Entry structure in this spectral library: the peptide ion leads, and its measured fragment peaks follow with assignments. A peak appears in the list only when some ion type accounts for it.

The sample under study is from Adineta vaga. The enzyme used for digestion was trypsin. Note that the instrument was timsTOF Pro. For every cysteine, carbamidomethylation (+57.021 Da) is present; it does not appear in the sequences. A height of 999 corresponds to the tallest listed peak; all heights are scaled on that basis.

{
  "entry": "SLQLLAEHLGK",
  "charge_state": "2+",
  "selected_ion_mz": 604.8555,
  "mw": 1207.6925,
  "ms2": [[242.152,38,"LQ internal"],[251.149,40,"HL internal"],[267.109,22,"EH internal"],[317.218,52,"y3+"],[329.183,328,"b3+"],[338.147,96,"AEH internal"],[380.196,27,"EHL internal"],[414.269,28,"a4+"],[424.257,22,"b4-H2O+"],[436.266,61,"y4-H2O+"],[442.268,112,"b4+"],[451.231,170,"LAEH internal"],[454.279,304,"y4+"],[495.786,193,"y9-H2O++"],[527.356,36,"a5+"],[555.353,49,"b5+"],[561.344,22,"y10++"],[583.321,204,"y5+"],[626.384,27,"b6+"],[636.352,60,"y6-H2O+"],[654.359,792,"y6+"],[749.435,68,"y7-H2O+"],[767.443,999,"y7+"],[862.511,108,"y8-H2O+"],[880.524,693,"y8+"],[892.493,48,"b8+"],[990.568,24,"y9-H2O+"],[991.561,574,"y9-NH3+"],[1008.583,165,"y9+"]]
}
Certainty: 0.99

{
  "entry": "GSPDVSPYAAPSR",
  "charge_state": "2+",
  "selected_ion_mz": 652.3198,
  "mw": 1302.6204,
  "ms2": [[213.086,20,"PD internal"],[312.157,65,"PDV internal"],[357.138,61,"b4+"],[359.204,44,"y3+"],[399.188,73,"SPDV internal"],[428.213,64,"a5+"],[430.243,100,"y4+"],[438.200,48,"b5-H2O+"],[456.210,93,"b5+"],[501.283,45,"y5+"],[515.246,17,"a6+"],[525.232,135,"b6-H2O+"],[543.242,111,"b6+"],[571.289,13,"y11-H2O++"],[640.289,13,"b7+"],[643.312,47,"precursor-H2O++"],[664.343,62,"y6+"],[743.370,21,"y7-H2O+"],[761.394,862,"y7+"],[831.413,27,"y8-NH3+"],[848.428,866,"y8+"],[874.406,18,"b9+"],[927.420,16,"b10-H2O+"],[945.422,15,"b10+"],[947.492,191,"y9+"],[1062.519,148,"y10+"],[1159.578,999,"y11+"],[1303.634,87,"precursor+"]]
}
Certainty: 0.99

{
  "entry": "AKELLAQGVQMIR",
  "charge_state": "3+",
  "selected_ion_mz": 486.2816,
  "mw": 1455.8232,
  "ms2": [[288.202,46,"y2+"],[329.184,71,"b3+"],[371.231,31,"KEL internal"],[406.237,34,"b8++"],[419.247,180,"y3+"],[442.268,174,"b4+"],[484.311,103,"KELL internal"],[527.354,63,"a5+"],[529.291,114,"y4-H2O+"],[530.275,251,"y4-NH3+"],[547.302,950,"y4+"],[555.351,245,"b5+"],[598.394,79,"a6+"],[608.374,66,"b6-H2O+"],[626.388,245,"b6+"],[646.371,271,"y5+"],[703.391,999,"y6+"],[811.467,166,"b8+"],[814.429,202,"y7-NH3+"],[831.452,259,"y7+"],[885.459,66,"y8-NH3+"],[902.486,60,"y8+"]]
}
Certainty: 0.99

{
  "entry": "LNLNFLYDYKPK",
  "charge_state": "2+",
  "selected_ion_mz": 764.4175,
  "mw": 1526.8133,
  "ms2": [[228.137,180,"b2+"],[244.165,90,"y2+"],[292.165,66,"YK internal"],[341.220,248,"b3+"],[342.177,65,"NLN internal"],[372.260,145,"y3+"],[375.203,162,"LNF internal"],[438.237,109,"b4-NH3+"],[455.262,111,"b4+"],[535.323,450,"y4+"],[539.249,157,"FLYD internal"],[555.244,57,"LYDY internal"],[570.257,96,"YDYK internal"],[574.335,60,"a5+"],[584.327,43,"b5-H2O+"],[585.301,132,"b5-NH3+"],[602.328,235,"b5+"],[632.332,60,"y5-H2O+"],[707.876,87,"y11++"],[715.415,128,"b6+"],[795.398,62,"y6-H2O+"],[813.413,999,"y6+"],[926.497,655,"y7+"],[1073.563,497,"y8+"],[1187.611,198,"y9+"],[1527.821,801,"precursor+"]]
}
Certainty: 0.99

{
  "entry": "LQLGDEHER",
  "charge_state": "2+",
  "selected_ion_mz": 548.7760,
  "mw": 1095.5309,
  "ms2": [[242.148,43,"b2+"],[304.161,49,"y2+"],[428.205,111,"y7++"],[439.160,41,"GDEH internal"],[552.249,59,"y4-H2O+"],[570.263,269,"y4+"],[685.292,128,"y5+"],[725.284,54,"y6-NH3+"],[742.311,674,"y6+"],[838.371,91,"y7-NH3+"],[855.395,999,"y7+"],[966.429,340,"y8-NH3+"],[983.453,70,"y8+"]]
}
Certainty: 0.99